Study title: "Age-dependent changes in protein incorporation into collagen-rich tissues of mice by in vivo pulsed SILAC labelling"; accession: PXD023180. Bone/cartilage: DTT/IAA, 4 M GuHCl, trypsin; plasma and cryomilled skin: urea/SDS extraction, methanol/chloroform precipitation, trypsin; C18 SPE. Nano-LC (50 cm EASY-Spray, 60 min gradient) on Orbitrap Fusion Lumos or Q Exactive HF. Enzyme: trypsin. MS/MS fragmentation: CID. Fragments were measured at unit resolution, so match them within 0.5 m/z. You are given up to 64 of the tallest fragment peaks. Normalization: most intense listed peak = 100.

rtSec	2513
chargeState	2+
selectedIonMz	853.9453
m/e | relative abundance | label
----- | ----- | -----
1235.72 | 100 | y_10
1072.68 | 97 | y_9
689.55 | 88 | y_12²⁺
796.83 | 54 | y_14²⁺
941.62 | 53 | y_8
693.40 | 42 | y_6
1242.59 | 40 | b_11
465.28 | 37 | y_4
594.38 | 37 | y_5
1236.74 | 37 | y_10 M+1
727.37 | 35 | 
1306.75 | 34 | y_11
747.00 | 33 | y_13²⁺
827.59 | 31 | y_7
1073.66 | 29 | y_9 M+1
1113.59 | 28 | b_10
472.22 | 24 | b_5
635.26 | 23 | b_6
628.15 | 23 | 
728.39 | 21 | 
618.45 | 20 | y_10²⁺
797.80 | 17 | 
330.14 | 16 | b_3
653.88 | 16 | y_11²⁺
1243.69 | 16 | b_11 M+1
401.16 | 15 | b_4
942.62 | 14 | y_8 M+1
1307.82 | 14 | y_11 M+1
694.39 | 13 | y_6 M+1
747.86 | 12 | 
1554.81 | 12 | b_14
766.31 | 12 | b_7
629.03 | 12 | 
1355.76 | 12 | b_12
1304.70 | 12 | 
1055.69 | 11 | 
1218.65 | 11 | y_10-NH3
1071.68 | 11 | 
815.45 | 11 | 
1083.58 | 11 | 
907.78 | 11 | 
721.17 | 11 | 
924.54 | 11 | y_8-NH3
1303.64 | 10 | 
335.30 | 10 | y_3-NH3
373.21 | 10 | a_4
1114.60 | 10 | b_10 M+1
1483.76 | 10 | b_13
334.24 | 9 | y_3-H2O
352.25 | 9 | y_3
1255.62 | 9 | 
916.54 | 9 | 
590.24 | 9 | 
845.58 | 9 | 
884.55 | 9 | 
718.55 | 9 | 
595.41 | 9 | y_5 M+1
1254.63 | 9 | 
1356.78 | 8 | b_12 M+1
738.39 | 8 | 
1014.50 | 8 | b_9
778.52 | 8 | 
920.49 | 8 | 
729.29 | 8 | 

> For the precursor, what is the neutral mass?
The calculation (m/z − 1.00728) × 2 returns 1705.876 Da.

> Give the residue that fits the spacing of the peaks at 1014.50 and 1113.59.
Here the gap is 99.09, a match for valine (V) with its residue mass of 99.07.

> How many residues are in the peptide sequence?
The peptide is 15 residues long.

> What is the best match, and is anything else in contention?
DVDAAYMNK[Label:13C(6)]VELQAK[Label:13C(6)] (very strong, 99%)

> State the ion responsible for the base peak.
m/z 1235.72 is labelled y_10, which refers to the last 10 residues (YMNKVELQAK), charge 1+.